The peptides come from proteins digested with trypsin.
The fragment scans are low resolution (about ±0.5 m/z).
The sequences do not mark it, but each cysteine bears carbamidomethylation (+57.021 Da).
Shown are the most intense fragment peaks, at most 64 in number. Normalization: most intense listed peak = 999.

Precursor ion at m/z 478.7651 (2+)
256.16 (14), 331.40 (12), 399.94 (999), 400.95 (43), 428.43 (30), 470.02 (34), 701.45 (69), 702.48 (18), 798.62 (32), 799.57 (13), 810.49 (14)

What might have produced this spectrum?
* TGPPCIALK - firm, 99%

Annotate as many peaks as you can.
701.45: y6, 798.62: y7, 399.94: y7^2, 428.43: y8^2, 256.16: b3, 810.49: b8, 470.02: precursor-H2O^2, 702.48: y6+i, 799.57: y7+i

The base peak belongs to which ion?
The m/z 399.94 peak is y7^2, meaning the last 7 residues (PPCIALK), charge 2+.

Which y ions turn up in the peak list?
y6, y7 and y8.